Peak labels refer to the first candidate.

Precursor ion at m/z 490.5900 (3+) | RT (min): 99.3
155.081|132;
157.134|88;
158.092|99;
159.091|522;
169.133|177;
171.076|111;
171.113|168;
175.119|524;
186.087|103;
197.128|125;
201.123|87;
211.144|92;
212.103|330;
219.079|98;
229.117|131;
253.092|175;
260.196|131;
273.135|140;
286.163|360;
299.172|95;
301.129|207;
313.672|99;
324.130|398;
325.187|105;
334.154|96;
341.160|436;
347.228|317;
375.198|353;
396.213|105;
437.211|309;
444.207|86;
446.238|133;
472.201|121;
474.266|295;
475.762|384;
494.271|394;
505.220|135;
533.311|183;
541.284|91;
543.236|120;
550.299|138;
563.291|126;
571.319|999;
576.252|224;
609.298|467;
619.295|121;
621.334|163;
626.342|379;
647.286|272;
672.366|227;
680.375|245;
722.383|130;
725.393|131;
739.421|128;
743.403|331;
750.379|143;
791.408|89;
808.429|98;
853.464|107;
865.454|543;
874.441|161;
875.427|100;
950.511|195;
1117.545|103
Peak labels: 175.119 -> y(1)+ +R | 375.198 -> y(3)+ +AE | 474.266 -> y(4)+ +V | 571.319 -> y(5)+ +P | 286.163 -> y(5)++ | 672.366 -> y(6)+ +T | 743.403 -> y(7)+ +A | 874.441 -> y(8)+ +M | 1117.545 -> y(10)+ +GW | 158.092 -> y(1)-NH3+ | 725.393 -> y(7)-H2O+ | 341.160 -> int(PGW) | 472.201 -> int(PGWM) | 543.236 -> int(PGWMA) | 159.091 -> imm W
Best hit: AALPGWMATPVAER, probability 0.99
Modifications: none | Chemical formula: C66H104N18O18S | Matched intensity: 35% | From protein: Aldehyde dehydrogenase family protein (SPO3382, Q5LN30) | Position in protein: 53-66 | Precursor neutral mass: 1468.748 Da | Residues the ladder does not order: A1-P4, G5-W6, A12-E13
Probably co-isolated: DHAIIAEIDGYVR/3 at m/z 491.26, with 253.092 -> b(2)+ | 324.130 -> b(3)+ | 437.211 -> b(4)+ | 494.271 -> y(4)+ | 550.299 -> b(5)+ | 609.298 -> y(5)+ | 621.334 -> b(6)+ | 722.383 -> y(6)+ | 750.379 -> b(7)+

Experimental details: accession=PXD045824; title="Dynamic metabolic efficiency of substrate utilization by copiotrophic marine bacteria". Species listed for the study: Alteromonas macleodii and Ruegeria pomeroyi DSS-3. Sample conditions: strain: DSS-3; material: cells; medium: acetate. Digestion enzyme: trypsin. The instrument used was Orbitrap Fusion.